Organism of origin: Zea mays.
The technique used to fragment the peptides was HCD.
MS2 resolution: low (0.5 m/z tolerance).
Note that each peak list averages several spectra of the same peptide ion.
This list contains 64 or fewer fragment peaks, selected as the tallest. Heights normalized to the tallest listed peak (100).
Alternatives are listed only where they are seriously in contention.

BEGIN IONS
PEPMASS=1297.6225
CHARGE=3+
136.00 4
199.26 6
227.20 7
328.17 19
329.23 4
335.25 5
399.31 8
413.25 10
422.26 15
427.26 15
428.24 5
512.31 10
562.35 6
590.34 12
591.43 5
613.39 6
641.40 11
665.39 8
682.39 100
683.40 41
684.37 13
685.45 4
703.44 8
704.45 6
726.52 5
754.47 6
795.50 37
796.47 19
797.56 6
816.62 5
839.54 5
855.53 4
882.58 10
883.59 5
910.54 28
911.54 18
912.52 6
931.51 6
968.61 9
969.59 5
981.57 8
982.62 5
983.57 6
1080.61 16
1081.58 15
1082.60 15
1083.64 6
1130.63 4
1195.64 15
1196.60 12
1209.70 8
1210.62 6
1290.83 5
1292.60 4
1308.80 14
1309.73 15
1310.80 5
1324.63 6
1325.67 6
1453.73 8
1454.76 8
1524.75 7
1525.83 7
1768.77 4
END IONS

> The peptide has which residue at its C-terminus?
It is arginine (R).

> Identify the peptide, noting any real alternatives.
LITPEGEVELQVPDDVYILDQAEEDGIDLPYSC[Carbamidomethyl]R (confident, 99%)

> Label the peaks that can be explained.
335.25 -> y2 +C[Carbamidomethyl]R, 422.26 -> y3 +S, 682.39 -> y5 +PY, 795.50 -> y6 +L, 910.54 -> y7 +D, 512.31 -> y8^2 +I, 1080.61 -> y9 +G, 1195.64 -> y10 +D, 1324.63 -> y11 +E, 1453.73 -> y12 +E, 1524.75 -> y13 +A, 227.20 -> b2 +LI, 328.17 -> b3 +T, 839.54 -> b8, 968.61 -> b9 +E, 1209.70 -> b11 +LQ, 1308.80 -> b12 +V, 665.39 -> y5-17, 1290.83 -> b12-18, 199.26 -> a2, 683.40 -> y5 iso1, 796.47 -> y6 iso1, 911.54 -> y7 iso1, 969.59 -> b9 iso1, 1196.60 -> y10 iso1, 1210.62 -> b11 iso1, 1325.67 -> y11 iso1, 1454.76 -> y12 iso1, 1525.83 -> y13 iso1

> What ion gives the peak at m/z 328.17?
It is b3 at m/z 328.17: the first 3 residues (LIT), charge 1+.

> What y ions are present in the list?
y2, y3, y5, y6, y7, y8, y9, y10, y11, y12 and y13.

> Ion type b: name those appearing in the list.
b2, b3, b8, b9, b11 and b12.

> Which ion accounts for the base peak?
The ion y5 gives the peak at m/z 682.39; it corresponds to the last 5 residues (PYSCR), charge 1+.